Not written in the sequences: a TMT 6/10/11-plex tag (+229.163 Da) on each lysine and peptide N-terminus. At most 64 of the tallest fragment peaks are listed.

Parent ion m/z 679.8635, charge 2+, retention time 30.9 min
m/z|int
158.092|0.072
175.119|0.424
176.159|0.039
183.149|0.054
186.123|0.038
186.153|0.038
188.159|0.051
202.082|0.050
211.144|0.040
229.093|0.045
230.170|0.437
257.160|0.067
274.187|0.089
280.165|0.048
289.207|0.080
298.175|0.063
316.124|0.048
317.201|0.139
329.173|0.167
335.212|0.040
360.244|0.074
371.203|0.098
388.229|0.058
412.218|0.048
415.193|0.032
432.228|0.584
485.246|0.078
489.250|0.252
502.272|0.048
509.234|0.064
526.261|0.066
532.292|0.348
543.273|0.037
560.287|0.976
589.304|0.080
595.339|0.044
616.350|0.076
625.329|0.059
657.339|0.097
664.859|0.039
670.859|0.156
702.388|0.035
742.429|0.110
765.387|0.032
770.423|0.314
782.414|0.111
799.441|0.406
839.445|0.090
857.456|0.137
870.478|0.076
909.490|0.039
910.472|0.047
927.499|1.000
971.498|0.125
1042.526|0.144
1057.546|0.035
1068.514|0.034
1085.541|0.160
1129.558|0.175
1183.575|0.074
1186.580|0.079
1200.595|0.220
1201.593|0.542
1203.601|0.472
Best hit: SDGAPLSNNVR 0.99
Calculated monoisotopic mass: 1357.7153 Da
Matched intensity: 77%
From protein: Terribly reduced optic lobes, isoform BD (trol, A0ACD4DAU3)
Position in protein: 3644-3654
Observed mass: 1357.712 Da
Residues the ladder does not order: none
Peak identities:
m/z 158.092: y(1)-NH3
m/z 175.119: y(1)
m/z 183.149: internal PL-CO
m/z 202.082: internal SN
m/z 211.144: internal PL
m/z 229.093: internal NN
m/z 230.170: whole tag
m/z 257.160: y(2)-NH3
m/z 274.187: y(2)
m/z 280.165: internal PLS-H2O
m/z 289.207: a(1)
m/z 298.175: internal PLS
m/z 316.124: internal SNN
m/z 317.201: b(1)
m/z 371.203: y(3)-NH3
m/z 388.229: y(3)
m/z 412.218: internal PLSN
m/z 415.193: internal SNNV
m/z 432.228: b(2)
m/z 485.246: y(4)-NH3
m/z 489.250: b(3)
m/z 502.272: y(4)
m/z 526.261: internal PLSNN
m/z 532.292: a(4)
m/z 560.287: b(4)
m/z 589.304: y(5)
m/z 625.329: internal PLSNNV
m/z 657.339: b(5)
m/z 670.859: p-H2O++
m/z 702.388: y(6)
m/z 742.429: a(6)
m/z 770.423: b(6)
m/z 782.414: y(7)-NH3
m/z 799.441: y(7)
m/z 839.445: b(7)-H2O
m/z 857.456: b(7)
m/z 870.478: y(8)
m/z 909.490: y(9)-H2O
m/z 910.472: y(9)-NH3
m/z 927.499: y(9)
m/z 971.498: b(8)
m/z 1042.526: y(10)
m/z 1057.546: a(9)
m/z 1068.514: b(9)-NH3
m/z 1085.541: b(9)

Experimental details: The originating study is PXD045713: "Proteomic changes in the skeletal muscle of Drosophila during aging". Species: Drosophila melanogaster. Sample conditions: run type: fraction series; strain: w1118; material: thorax (skeletal muscle), male; mixed conditions: age 1 week and 8 weeks; fraction: 5. Protein cleavage by trypsin. Spectra were acquired by HCD fragmentation; the instrument was Orbitrap Fusion.